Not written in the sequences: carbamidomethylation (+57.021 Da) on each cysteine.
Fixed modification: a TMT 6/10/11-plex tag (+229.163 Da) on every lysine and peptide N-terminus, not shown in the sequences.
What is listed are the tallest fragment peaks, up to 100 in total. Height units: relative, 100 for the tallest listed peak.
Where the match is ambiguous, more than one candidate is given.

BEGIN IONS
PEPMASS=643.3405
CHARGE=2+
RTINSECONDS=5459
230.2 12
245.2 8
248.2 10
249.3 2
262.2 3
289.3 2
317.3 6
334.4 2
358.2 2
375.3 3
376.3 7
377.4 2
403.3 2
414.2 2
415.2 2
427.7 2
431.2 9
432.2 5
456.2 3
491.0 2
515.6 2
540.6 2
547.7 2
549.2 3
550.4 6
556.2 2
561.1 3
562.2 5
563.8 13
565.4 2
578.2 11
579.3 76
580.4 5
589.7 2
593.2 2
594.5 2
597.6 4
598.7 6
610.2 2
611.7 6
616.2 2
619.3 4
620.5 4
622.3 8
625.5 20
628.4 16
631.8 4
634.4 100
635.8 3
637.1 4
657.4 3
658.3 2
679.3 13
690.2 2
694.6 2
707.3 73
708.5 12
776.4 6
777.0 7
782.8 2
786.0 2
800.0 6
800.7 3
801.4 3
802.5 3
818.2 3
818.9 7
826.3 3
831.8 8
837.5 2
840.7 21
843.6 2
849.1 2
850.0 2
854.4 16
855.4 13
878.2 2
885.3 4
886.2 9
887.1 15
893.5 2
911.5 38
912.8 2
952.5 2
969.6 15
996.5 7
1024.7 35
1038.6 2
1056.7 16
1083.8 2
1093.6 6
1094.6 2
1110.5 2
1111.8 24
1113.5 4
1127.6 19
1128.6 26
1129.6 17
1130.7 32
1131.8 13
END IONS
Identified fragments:
634.4,precursor-H2O++
579.3,y5+
707.3,b4+
911.5,b6+
1024.7,b7+
1111.8,b8+
854.4,b5+
969.6,y8+
578.2,b3+
431.2,b2+
245.2,y2-NH3+
317.3,b1+
1093.6,b8-H2O+
550.4,a3+
580.4,y5+ iso1
262.2,y2+
375.3,y3+
289.3,a1+
952.5,y8-NH3+
403.3,a2+
893.5,b6-H2O+
Best candidate: SNFEFGISR, probability 0.99
Modifications: only the fixed ones; Monoisotopic mass: 1284.6665 Da; Precursor mass error: -0.1 ppm; Matched intensity: 48%; Cleavages seen: 8 of 8; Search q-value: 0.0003; Protein match: Tetratricopeptide repeat protein 30A (PAPYR_3012, A0ABQ8UNL4); Residues: 500-508; Measured neutral mass: 1284.666 Da

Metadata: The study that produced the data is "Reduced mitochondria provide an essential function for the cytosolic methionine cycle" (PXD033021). The specimen is from Paratrimastix pyriformis. Sample details: material: cells; tmt channels: differential centrifugation subcellular fractions (LOPIT). Digestion enzyme: trypsin. Instrument used: Orbitrap Fusion. Fragmentation used: CID. Fragments were measured at unit resolution, so match them within 0.5 m/z.